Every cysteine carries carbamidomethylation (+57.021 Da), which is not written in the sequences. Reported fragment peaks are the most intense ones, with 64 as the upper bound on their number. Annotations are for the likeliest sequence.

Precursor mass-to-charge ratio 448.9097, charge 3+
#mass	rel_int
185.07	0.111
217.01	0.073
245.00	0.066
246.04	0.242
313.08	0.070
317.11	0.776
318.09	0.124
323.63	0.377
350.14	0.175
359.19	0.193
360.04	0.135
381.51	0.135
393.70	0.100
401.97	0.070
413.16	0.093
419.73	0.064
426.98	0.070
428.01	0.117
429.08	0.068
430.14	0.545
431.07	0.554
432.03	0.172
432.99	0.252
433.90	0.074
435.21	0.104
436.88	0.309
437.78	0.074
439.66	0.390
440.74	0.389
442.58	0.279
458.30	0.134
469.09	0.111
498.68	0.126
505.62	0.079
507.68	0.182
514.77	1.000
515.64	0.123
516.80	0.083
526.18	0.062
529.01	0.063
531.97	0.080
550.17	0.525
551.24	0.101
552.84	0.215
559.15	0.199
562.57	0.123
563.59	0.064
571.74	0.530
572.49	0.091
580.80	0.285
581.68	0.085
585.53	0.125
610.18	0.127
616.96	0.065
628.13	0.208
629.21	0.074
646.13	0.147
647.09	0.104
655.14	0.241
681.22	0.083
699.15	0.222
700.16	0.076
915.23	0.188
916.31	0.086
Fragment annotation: 246.04 = y2 +AR | 317.11 = y3 +A | 430.14 = y4 +L | 559.15 = y5 +E | 646.13 = y6 +S | 323.63 = y6(2+) | 359.19 = y7(2+) +A | 580.80 = y11(2+) | 185.07 = b2 +AL | 313.08 = b3 +Q | 529.01 = b5 +ES | 628.13 = b6 +V | 699.15 = b7 +A | 393.70 = b8(2+) +S | 915.23 = b9 +E | 458.30 = b9(2+) | 514.77 = b10(2+) +L | 550.17 = b11(2+) +A | 585.53 = b12(2+) +A | 413.16 = y4-NH3 | 610.18 = b6-H2O | 681.22 = b7-H2O | 505.62 = b10-H2O(2+) | 350.14 = b7(2+) or y7-H2O(2+) | 700.16 = b7 isotope | 916.31 = b9 isotope
Putative IDs:
- ALQESVASELAAR [99%]
Precursor error: +2.1 ppm
Matched intensity: 51%
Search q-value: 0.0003

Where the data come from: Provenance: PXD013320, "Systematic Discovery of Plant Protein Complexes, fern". Organism(s): Ceratopteris richardii. Sample conditions: run type: fraction series; material: frond extract; extract: native extract, size exclusion chromatography. The proteins were cleaved with trypsin. Source instrument: Orbitrap Fusion. Fragment m/z values are accurate only to about 0.5.